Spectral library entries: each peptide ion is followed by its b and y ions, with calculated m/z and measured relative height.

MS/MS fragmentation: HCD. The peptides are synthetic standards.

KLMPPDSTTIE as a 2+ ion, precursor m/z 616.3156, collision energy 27
<pre>
(1084.571 0.39) (b10)
(990.445 0.03) (y9)
(971.487 0.72) (b9)
(870.439 0.12) (b8)
(859.404 0.85) (y8)
(769.391 0.05) (b7)
(762.352 0.06) (y7)
(682.359 0.09) (b6)
(665.299 0.02) (y6)
(542.789 0.09) (b10^2+)
(486.247 0.14) (b9^2+)
(470.280 0.05) (b4)
(463.240 0.03) (y4)
(373.227 0.75) (b3)
(362.192 0.03) (y3)
(261.145 0.50) (y2)
(242.186 0.06) (b2)
(148.060 1.00) (y1)
</pre>

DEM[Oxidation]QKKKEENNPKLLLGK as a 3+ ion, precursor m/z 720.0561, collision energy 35
<pre>
(1125.663 0.03) (y10)
(1006.528 0.03) (b17^2+)
(978.017 0.05) (b16^2+)
(921.475 0.14) (b15^2+)
(882.577 0.04) (y8)
(864.933 0.10) (b14^2+)
(819.999 0.08) (y14^2+)
(808.391 0.09) (b13^2+)
(768.534 0.34) (y7)
(755.951 0.12) (y13^2+)
(744.343 0.06) (b12^2+)
(695.817 0.19) (b11^2+)
(691.904 0.08) (y12^2+)
(671.481 0.07) (y6)
(638.796 0.06) (b10^2+)
(627.856 0.03) (y11^2+)
(581.774 0.04) (b9^2+)
(563.335 0.02) (y10^2+)
(543.386 0.13) (y5)
(520.171 0.03) (b4)
(498.814 0.04) (y9^2+)
(452.731 0.04) (b7^2+)
(441.792 0.03) (y8^2+)
(430.302 0.15) (y4)
(392.112 0.14) (b3)
(384.771 0.11) (y7^2+)
(317.218 0.35) (y3)
(245.077 0.31) (b2)
(204.134 1.00) (y2)
(147.113 0.42) (y1)
</pre>

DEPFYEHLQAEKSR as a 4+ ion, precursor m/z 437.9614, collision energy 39
<pre>
(1097.570 0.05) (y9)
(968.527 0.11) (y8)
(831.468 0.36) (y7)
(718.384 0.46) (y6)
(704.354 0.07) (y11^2+)
(630.820 0.13) (y10^2+)
(590.326 0.38) (y5)
(519.289 0.20) (y4)
(484.767 0.31) (y8^2+)
(420.883 0.02) (y10^3+)
(416.238 0.05) (y7^2+)
(390.246 0.25) (y3)
(359.696 0.02) (y6^2+)
(262.151 0.21) (y2)
(245.077 0.18) (b2)
(240.133 0.11) (y6^3+)
(175.119 1.00) (y1)
</pre>

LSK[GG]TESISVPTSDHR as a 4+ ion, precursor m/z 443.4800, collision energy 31
<pre>
(898.438 0.07) (y8)
(873.468 0.01) (b7)
(829.411 0.02) (y14^2+)
(811.406 0.03) (y7)
(760.384 0.11) (b6)
(712.337 0.74) (y6)
(673.352 0.03) (b5)
(615.284 0.25) (y5)
(544.309 0.01) (b4)
(514.237 0.18) (y4)
(449.723 0.03) (y8^2+)
(443.261 0.05) (b3)
(427.205 0.03) (y3)
(406.206 0.05) (y7^2+)
(380.695 0.01) (b6^2+)
(356.672 1.00) (y6^2+)
(312.178 0.43) (y2)
(308.146 0.02) (y5^2+)
(271.140 0.02) (y7^3+)
(238.117 0.03) (y6^3+)
(201.123 0.12) (b2)
(175.119 0.06) (y1)
</pre>

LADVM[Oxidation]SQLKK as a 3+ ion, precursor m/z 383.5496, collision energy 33
<pre>
(964.513 0.07) (y8)
(849.486 0.14) (y7)
(750.418 0.79) (y6)
(603.382 0.99) (y5)
(518.279 0.14) (y9^2+)
(516.350 0.11) (y4)
(482.760 0.15) (y8^2+)
(425.247 0.31) (y7^2+)
(388.292 0.27) (y3)
(375.713 0.15) (y6^2+)
(300.155 0.14) (b3)
(275.208 0.52) (y2)
(185.128 0.21) (b2)
(147.113 1.00) (y1)
</pre>

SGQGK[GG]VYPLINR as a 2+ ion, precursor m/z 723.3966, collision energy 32
<pre>
(1173.674 0.29) (y9)
(1157.631 0.02) (b10)
(1116.652 0.11) (y8)
(874.515 0.79) (y7)
(834.410 0.08) (b7)
(775.446 1.00) (y6)
(671.347 0.12) (b6)
(651.370 0.01) (y10^2+)
(612.383 0.94) (y5)
(587.341 0.03) (y9^2+)
(572.279 0.13) (b5)
(558.830 0.02) (y8^2+)
(515.330 0.05) (y4)
(402.246 0.08) (y3)
(330.141 0.08) (b4)
(289.162 0.14) (y2)
(273.119 0.07) (b3)
(175.119 0.10) (y1)
(145.061 0.05) (b2)
</pre>

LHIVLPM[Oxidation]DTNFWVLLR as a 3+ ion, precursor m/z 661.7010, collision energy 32
<pre>
(1310.656 0.03) (y10)
(1297.661 0.07) (b11)
(1163.621 0.22) (y9)
(1150.593 0.04) (b10)
(1048.594 0.10) (y8)
(947.546 0.65) (y7)
(935.502 0.09) (b8)
(833.503 0.61) (y6)
(820.475 0.07) (b7)
(760.900 0.03) (y12^2+)
(742.374 0.03) (b12^2+)
(704.358 0.23) (y11^2+)
(686.435 0.89) (y5)
(649.334 0.11) (b11^2+)
(576.387 1.00) (b5)
(518.778 0.08) (b9^2+)
(500.355 0.68) (y4)
(463.303 0.47) (b4)
(410.741 0.04) (b7^2+)
(401.287 0.48) (y3)
(364.234 0.50) (b3)
(337.223 0.12) (b6^2+)
(288.203 0.14) (y2)
(251.150 0.67) (b2)
(175.119 0.23) (y1)
</pre>

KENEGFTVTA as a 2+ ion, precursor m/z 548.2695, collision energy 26
<pre>
(1006.484 0.06) (b9)
(905.436 0.97) (b8)
(806.368 0.39) (b7)
(705.320 0.18) (b6)
(558.252 0.03) (b5)
(503.746 0.34) (b9^2+)
(501.230 0.04) (b4)
(453.222 0.03) (b8^2+)
(403.688 0.08) (b7^2+)
(391.219 0.02) (y4)
(372.188 0.01) (b3)
(290.171 0.04) (y3)
(191.103 1.00) (y2)
</pre>

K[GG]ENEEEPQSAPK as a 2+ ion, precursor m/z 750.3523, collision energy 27
<pre>
(1257.559 0.40) (y11)
(1256.539 0.58) (b10)
(1185.502 0.11) (b9)
(1128.517 1.00) (y10)
(1098.470 0.07) (b8)
(1014.474 0.32) (y9)
(885.431 0.37) (y8)
(873.358 0.48) (b6)
(756.389 0.32) (y7)
(744.316 0.19) (b5)
(627.346 0.79) (y6)
(615.273 0.17) (b4)
(486.231 0.19) (b3)
(402.235 0.16) (y4)
(372.188 0.44) (b2)
(315.203 0.17) (y3)
(244.166 0.86) (y2)
(147.113 0.02) (y1)
</pre>

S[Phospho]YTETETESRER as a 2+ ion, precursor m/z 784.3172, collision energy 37
<pre>
(1237.566 0.05) (y10)
(1136.518 0.09) (y9)
(1007.475 0.17) (y8)
(906.428 0.10) (y7)
(777.385 0.24) (y6)
(700.818 1.00) (y11^2+)
(676.337 0.09) (y5)
(619.286 0.55) (y10^2+)
(568.763 0.26) (y9^2+)
(547.295 0.39) (y4)
(504.241 0.78) (y8^2+)
(460.263 0.04) (y3)
(453.717 0.16) (y7^2+)
(432.117 0.03) (b3)
(389.196 0.45) (y6^2+)
(331.069 0.06) (b2)
(304.162 0.23) (y2)
(175.119 0.85) (y1)
</pre>